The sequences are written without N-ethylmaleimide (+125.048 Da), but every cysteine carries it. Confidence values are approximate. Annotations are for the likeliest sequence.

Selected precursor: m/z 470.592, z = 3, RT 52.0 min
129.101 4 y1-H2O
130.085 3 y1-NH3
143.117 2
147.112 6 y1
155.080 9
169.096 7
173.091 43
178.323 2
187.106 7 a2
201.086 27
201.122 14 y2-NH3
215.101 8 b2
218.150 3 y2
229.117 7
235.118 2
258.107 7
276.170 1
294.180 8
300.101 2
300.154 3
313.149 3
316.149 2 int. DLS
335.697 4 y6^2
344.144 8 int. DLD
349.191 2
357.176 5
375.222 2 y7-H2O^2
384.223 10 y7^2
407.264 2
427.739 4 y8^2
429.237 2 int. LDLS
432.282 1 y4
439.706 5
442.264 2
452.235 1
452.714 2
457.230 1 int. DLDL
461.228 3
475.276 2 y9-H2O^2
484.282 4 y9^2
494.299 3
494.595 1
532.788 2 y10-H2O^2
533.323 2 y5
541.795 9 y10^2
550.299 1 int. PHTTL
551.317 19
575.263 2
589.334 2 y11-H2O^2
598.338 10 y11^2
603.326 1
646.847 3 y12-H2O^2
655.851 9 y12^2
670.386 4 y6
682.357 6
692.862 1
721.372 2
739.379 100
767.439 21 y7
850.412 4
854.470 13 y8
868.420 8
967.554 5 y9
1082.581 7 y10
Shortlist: {"VDLDLSPHTTLAK": "99%"}
Mods: none; Molecular formula: C62H104N16O21; Calculated mass: 1408.7562 Da; Bond coverage: 11 of 12; Observed mass: 1408.754 Da; Residues whose order the peaks leave open: T10-L11
Likely also present: AEGMGSLFK, charge 2, m/z 470.23; its peaks: b2 201.086, b3 258.107, y2 294.180, y3 407.264, y4 494.299, y5 551.317, y6 682.357, y7 739.379, y8 868.420

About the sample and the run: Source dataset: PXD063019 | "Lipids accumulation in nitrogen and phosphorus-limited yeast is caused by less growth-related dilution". Species listed for the study: Yarrowia lipolytica and Rhodotorula toruloides. Recorded for this sample: strain: IFO0880; material: cells; method: label-free data-dependent acquisition, Orbitrap Fusion Lumos. The peptides result from digestion with trypsin. Peptide fragmentation: HCD.